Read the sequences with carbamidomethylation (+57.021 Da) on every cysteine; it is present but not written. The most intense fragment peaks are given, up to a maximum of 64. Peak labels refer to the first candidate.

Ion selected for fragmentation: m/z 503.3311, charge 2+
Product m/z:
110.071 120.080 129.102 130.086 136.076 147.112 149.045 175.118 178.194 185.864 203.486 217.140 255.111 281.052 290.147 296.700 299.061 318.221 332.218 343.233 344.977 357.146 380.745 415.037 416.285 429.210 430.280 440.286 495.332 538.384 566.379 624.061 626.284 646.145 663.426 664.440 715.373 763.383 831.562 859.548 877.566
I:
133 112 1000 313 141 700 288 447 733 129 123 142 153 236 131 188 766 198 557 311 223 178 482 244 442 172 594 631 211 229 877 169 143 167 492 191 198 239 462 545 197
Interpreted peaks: y1 +K = 147.112, y3 +PV = 343.233, y4 +P = 440.286, b5 = 566.379, b6 +P = 663.426, b6²⁺ = 332.218, b7²⁺ +P = 380.745, b8 +V = 859.548, b8²⁺ = 430.280, y1-H2O = 129.102, y1-NH3 = 130.086, a5 = 538.384
Peptide: RKLPAPPVK
Assignment confidence: 95%
Close rivals: nothing close
Mods: none | Theoretical neutral mass: 1004.6495 Da | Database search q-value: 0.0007 | Protein: Rab effector MyRIP (MYRIP, Q8NFW9) | Residues: 801-809 | Protein's organism: Homo sapiens

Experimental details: The analysed material came from Homo sapiens. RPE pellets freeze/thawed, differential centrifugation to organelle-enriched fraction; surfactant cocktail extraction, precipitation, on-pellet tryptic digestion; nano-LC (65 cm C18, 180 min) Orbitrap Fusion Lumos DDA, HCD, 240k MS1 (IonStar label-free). Experimental condition: material: retinal pigment epithelium, organelle-enriched fraction; clinical group: early AMD (Minnesota Grading System stage 2). Digestion of the proteins employed trypsin. The experiment used Orbitrap Fusion Lumos as its mass spectrometer.